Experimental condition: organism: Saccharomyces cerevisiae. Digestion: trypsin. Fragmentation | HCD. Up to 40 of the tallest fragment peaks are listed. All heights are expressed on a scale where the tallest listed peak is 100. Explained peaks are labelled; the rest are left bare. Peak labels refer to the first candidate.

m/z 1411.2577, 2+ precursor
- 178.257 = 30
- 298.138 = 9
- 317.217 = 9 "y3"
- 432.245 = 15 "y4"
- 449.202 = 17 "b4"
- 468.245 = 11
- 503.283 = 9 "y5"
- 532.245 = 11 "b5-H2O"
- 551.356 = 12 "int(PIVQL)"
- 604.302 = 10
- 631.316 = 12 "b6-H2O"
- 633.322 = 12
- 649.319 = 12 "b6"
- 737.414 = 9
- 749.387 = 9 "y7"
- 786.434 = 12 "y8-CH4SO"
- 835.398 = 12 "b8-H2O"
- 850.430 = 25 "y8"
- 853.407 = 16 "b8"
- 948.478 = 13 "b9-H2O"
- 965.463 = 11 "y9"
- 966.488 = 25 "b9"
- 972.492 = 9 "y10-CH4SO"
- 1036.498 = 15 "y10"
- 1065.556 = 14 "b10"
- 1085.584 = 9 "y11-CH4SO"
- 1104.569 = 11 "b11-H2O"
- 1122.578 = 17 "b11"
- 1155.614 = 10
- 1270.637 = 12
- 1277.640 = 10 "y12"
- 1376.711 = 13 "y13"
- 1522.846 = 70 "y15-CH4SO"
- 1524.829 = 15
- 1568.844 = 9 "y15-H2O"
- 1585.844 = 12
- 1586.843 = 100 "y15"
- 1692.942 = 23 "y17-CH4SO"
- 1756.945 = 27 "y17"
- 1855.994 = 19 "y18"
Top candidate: YGIDTVFGIVGIPIVQLADTM[+15.9949]VAN[+0.9840]GIK - 0.99
PTMs: oxidation on M21 and deamidation on N24; Chemical formula: C129H209N29O39S; Precursor error: +0.9 ppm; Matched intensity: 81%; Order not shown by the fragments: Y1-D4, T5-V6, F7-G8, P13-I14, Q16-L17, M21-V22, G25-K27